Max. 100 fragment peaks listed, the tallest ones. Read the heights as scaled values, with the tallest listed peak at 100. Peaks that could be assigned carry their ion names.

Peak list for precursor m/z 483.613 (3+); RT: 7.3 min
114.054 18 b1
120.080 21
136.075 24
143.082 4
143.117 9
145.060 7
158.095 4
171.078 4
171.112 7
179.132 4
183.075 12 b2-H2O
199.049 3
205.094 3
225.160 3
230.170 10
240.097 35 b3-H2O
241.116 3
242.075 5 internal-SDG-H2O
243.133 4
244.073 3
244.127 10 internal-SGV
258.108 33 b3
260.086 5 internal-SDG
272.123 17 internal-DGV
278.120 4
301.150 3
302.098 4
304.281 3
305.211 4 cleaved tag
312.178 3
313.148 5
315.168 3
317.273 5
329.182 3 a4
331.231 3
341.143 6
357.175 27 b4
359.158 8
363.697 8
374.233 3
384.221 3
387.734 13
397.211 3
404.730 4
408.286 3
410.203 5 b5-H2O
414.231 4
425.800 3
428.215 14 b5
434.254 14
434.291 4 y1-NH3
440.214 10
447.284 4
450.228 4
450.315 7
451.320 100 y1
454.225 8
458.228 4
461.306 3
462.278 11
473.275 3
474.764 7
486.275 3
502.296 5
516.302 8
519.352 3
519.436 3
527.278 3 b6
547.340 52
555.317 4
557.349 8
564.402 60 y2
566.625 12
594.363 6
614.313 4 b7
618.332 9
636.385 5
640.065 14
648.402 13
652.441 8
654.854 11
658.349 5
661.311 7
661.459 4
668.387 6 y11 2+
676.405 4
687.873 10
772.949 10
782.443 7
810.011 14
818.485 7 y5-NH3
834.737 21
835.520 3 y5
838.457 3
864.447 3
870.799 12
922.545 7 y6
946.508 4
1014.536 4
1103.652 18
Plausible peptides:
- (ac)-ASGVAVSDGVIK(tmtpro) 99%
Formula: C57[13C]7H110N14[15N]2O21 | Monoisotopic mass: 1447.8207 Da | Explained intensity: 40% | From protein: Cofilin-1 (CFL1, P23528) | Location: 2-13 | Taxon: Homo sapiens | Order taken from the database: S2-G3, D8-V10

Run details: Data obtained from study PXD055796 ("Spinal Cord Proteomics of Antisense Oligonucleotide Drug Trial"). Organism(s): Homo sapiens. Sample details: run type: fraction series; material: spinal cord tissue; extract: high-pH reversed-phase peptide fraction; fraction: 57. The protein sample was treated with trypsin for digestion. Acquired on Orbitrap Astral with HCD.